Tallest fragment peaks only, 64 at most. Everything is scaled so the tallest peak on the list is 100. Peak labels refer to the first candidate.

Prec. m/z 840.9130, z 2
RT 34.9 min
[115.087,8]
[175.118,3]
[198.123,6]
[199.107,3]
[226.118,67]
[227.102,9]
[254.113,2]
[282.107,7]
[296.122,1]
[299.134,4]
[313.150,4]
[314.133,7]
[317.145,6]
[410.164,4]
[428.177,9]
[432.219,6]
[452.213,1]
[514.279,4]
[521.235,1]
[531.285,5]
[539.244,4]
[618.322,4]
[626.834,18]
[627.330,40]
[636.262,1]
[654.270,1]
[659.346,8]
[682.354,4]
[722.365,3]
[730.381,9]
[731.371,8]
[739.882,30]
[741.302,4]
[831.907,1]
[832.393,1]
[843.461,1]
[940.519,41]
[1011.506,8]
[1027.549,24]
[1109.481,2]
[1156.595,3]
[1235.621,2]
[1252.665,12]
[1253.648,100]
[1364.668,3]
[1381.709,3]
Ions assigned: 175.12 y1; 198.12 int(PQ-CO); 199.11 int(PQ[Deamidated]-CO); 226.12 int(PQ); 227.10 int(PQ[Deamidated]); 282.11 b3-H2O; 296.12 int(PQ[Deamidated]S-H2O); 313.15 int(SPQ); 314.13 int(PQ[Deamidated]S); 410.16 b4-H2O; 428.18 b4; 432.22 y3; 452.21 int(PQPQ[Deamidated]); 514.28 y9²⁺; 531.29 y4; 539.24 int(PQPQ[Deamidated]S); 618.32 y11-H2O²⁺; 627.33 y11²⁺; 636.26 b6-H2O; 654.27 b6; 659.35 y5; 682.35 y12-H2O²⁺; 730.38 y6; 731.37 y13-NH3²⁺; 739.88 y13²⁺; 741.30 b7; 831.91 prec-H2O²⁺; 832.39 prec-NH3²⁺; 843.46 y7; 940.52 y8; 1027.55 y9; 1156.60 y10; 1253.65 y11; 1364.67 y12-NH3; 1381.71 y12
Ranking:
1. DSPQPQ[Deamidated]SPLAQVQER, almost certain, 99%
Molecular formula: C70H113N21O27 | Calculated monoisotopic mass: 1679.8115 Da | Error: -0.0 ppm | Bonds covered: 12 of 14 | Observed mass: 1679.811 Da | Residues whose order the peaks leave open: D1-S2, Q13-E14

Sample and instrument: The sample was obtained from Homo sapiens. Proteins were cut into peptides with trypsin. The peptide ions were fragmented by HCD.